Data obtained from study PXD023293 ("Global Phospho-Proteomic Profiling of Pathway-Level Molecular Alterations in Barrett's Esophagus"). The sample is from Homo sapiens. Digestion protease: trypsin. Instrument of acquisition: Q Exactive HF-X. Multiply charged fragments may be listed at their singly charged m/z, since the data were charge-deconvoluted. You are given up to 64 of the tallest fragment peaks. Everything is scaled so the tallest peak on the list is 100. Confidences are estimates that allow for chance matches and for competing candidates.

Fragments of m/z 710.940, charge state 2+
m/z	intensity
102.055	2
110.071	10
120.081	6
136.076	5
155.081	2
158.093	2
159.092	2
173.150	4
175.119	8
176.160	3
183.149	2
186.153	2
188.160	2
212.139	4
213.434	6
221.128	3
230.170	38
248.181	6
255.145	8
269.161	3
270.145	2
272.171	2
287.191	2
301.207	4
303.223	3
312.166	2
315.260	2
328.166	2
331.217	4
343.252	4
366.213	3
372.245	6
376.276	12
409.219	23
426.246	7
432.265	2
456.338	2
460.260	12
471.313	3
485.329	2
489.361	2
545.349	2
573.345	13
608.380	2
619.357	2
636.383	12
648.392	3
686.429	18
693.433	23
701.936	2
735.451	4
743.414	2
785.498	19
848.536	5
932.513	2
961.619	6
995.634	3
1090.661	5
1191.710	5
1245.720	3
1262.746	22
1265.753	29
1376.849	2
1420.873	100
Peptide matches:
1. [TMT6plex]-TELLVPLPGPR (confident, 99%)
PTMs: a TMT 6/10/11-plex tag on the N-terminus | Chemical formula: C63[13C]4H114N15[15N]O17 | From protein: Beta/gamma crystallin domain-containing protein 2 (CRYBG2, Q8N1P7) | Protein positions: 141-151 | Species: Homo sapiens | Neutral mass: 1419.865 Da
Interpreted peaks:
y1	175.12
y2	272.17
y4	426.25
y6	636.38
y7	735.45
y8	848.54
y9	961.62
y10	1090.66
b1	331.22
b2	460.26
b3	573.35
b4	686.43
b5	785.50
b7	995.63
y1-NH3	158.09
y2-NH3	255.15
y3-NH3	312.17
y4-NH3	409.22
y6-NH3	619.36
a1	303.22
a2	432.27
a3	545.35
parent-H2O^2	701.94
parent	1420.87
immonium E	102.06
intact tag	230.17